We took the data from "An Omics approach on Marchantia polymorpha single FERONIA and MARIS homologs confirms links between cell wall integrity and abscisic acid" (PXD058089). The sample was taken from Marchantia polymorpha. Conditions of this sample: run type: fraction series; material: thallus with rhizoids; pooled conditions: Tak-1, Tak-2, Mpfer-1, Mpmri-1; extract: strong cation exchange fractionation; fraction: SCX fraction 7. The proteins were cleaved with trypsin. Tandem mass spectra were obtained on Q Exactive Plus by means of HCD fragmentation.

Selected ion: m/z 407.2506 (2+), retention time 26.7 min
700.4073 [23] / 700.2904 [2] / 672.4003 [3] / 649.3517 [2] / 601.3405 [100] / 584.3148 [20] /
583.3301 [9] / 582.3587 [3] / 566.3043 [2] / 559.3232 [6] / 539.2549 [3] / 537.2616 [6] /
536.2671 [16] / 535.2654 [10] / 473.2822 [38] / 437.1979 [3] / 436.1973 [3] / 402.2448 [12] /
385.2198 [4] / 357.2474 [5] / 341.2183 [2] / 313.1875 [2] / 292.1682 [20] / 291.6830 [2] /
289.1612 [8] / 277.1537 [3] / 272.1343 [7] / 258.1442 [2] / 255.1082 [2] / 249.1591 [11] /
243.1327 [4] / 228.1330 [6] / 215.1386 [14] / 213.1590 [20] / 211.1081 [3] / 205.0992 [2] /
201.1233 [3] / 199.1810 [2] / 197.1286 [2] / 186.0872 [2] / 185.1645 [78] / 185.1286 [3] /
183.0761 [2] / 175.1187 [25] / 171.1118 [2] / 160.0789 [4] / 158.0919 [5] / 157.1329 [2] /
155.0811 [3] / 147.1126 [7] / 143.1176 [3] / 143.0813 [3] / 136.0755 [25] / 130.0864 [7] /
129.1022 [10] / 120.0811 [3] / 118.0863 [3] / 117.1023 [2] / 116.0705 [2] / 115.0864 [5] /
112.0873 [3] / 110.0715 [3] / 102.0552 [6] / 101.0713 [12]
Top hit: IVQALNR 0.99
Matched intensity: 61% | Protein match: Peroxidase (AXG93_3884s1180, A0A176WBG1) | Location: 279-285 | Observed mass: 812.487 Da
Annotation: Imm-Q 101.07, Imm-R-17 112.09, int AL-28 157.13, y1-17 158.09, y1 175.12, int AL 185.13, a2 185.16, b2 213.16, int VQ 228.13, y2-17 272.13, y2 289.16, int QAL 313.19, b3 341.22, y3-17 385.22, y3 402.24, y4 473.28, y5-17 584.31, y5 601.34, y6 700.41